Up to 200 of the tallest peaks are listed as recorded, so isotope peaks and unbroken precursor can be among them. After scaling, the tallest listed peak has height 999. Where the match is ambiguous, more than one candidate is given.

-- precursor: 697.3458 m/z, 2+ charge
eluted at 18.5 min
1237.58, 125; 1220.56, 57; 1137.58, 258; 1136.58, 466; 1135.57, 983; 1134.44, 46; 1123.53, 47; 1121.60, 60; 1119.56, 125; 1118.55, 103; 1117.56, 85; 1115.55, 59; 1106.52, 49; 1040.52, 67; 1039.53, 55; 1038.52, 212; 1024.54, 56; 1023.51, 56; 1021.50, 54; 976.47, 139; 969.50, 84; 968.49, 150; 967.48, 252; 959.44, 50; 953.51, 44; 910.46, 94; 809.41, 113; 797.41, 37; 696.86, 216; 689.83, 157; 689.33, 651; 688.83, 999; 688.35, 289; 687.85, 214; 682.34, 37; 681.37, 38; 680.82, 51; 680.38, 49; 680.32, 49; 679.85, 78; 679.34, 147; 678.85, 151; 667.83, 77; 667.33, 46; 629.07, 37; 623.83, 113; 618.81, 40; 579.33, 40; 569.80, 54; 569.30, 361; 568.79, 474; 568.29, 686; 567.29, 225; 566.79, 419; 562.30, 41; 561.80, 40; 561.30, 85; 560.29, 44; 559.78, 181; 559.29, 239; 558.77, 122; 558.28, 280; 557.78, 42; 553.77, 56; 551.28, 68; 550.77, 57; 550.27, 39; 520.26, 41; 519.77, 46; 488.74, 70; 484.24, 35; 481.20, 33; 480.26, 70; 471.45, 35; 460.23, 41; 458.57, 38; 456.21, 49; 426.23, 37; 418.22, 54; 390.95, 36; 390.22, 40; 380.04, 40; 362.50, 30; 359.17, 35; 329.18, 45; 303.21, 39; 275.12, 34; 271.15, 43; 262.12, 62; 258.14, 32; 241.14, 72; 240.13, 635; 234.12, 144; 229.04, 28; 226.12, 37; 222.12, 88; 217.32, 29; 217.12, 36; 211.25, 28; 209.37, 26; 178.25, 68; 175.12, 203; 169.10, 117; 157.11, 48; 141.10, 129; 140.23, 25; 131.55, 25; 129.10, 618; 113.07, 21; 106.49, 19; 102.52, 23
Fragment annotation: [(157.11, "y1-H2O"), (175.12, "y1"), (271.15, "b2"), (359.17, "NFP internal"), (390.22, "a3"), (418.22, "b3"), (460.23, "y4"), (488.74, "y9(2+)"), (688.35, "prec-H2O(2+)"), (688.83, "prec-NH3(2+)"), (689.33, "prec-NH3(2+) iso1"), (689.83, "prec-NH3(2+) iso2"), (797.41, "b7"), (959.44, "y9-NH3"), (976.47, "y9"), (1106.52, "y10-NH3"), (1123.53, "y10"), (1220.56, "y11-NH3"), (1237.58, "y11")]
Putative IDs:
1. RNFPPGQHGNNR: 99%
Formula: C58H88N24O17 | Precursor mass error: +0.8 ppm | Species: Prevotella intermedia

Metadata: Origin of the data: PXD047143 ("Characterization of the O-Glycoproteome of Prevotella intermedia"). The sample material stems from Prevotella intermedia ATCC 25611 = DSM 20706. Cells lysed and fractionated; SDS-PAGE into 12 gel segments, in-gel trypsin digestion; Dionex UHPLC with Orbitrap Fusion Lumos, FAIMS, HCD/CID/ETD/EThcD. Sample details: strain: ATCC 25611. Digestion protease: trypsin. MS used: Orbitrap Fusion Lumos.